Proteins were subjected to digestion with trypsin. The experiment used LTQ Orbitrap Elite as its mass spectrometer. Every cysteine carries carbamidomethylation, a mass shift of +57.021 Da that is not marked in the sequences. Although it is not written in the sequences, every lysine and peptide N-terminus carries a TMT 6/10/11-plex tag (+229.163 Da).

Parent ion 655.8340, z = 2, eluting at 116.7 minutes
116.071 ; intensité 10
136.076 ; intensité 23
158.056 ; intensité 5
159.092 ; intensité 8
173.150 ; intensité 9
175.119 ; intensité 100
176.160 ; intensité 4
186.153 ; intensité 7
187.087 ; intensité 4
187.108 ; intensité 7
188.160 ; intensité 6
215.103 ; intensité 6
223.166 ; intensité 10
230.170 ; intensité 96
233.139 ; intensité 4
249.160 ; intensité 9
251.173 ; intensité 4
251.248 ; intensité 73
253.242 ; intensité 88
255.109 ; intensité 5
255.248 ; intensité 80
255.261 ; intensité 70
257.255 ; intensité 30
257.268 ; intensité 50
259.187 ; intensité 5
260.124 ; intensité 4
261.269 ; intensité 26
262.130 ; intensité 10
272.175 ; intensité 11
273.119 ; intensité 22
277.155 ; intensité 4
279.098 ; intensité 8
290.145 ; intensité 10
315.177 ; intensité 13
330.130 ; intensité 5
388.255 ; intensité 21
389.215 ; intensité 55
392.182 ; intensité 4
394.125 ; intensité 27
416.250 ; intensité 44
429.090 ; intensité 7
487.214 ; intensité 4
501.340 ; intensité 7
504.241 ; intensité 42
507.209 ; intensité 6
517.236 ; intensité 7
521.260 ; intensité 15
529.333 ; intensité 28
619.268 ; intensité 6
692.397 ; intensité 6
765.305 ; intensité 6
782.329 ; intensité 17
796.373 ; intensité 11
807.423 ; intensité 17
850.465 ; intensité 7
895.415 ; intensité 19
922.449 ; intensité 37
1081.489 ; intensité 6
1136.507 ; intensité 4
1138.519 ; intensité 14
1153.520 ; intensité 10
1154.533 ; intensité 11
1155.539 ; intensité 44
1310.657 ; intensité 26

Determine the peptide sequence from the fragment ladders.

Charge 2+ and m/z 655.8340 put the neutral mass of the precursor at 1309.653 Da.

y series, C-terminal residue first, counted from water plus a proton (19.018):
y1 175.119: +156.101 = R
y2 290.145: +115.026 = D
y3 389.215: +99.070 = V
y4 504.241: +115.026 = D
y5 619.268: +115.027 = D
y6 782.329: +163.061 = Y
y7 895.415: +113.086 = L/I
From: last y ion; to: whole peptide (MH+); difference: 415.25 = W with the terminal +229.16

From a start of one proton (1.007), the b ions read from the N-terminal end:
b1 416.250: +415.243 = W with the terminal +229.16
b2 529.333: +113.083 = L/I
b3 692.397: +163.064 = Y
b4 807.423: +115.026 = D
b5 922.449: +115.026 = D
What remains between the final b ion and the whole peptide (MH+, less water)? 370.20 = a stretch that the mass alone does not identify

Answer: the peptide is WIYDDVDR, with calculated mass 1309.651 Da. Caveat: nothing in these steps tells L from I.

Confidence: 99%
Explained peaks: 175.119 = y1; 230.170 = whole tag; 389.215 = y3; 416.250 = b1; 504.241 = y4; 922.449 = b5; 529.333 = b2; 394.125 = YDD internal; 1310.657 = parent; 136.076 = imm Y; 273.119 = y2-NH3; 388.255 = a1; 895.415 = y7; 782.329 = y6; 807.423 = b4; 290.145 = y2; 159.092 = imm W; 501.340 = a2; 619.268 = y5; 507.209 = IYDD internal; 765.305 = y6-NH3; 692.397 = b3; 330.130 = DDV internal; 487.214 = y4-NH3; 392.182 = IYD internal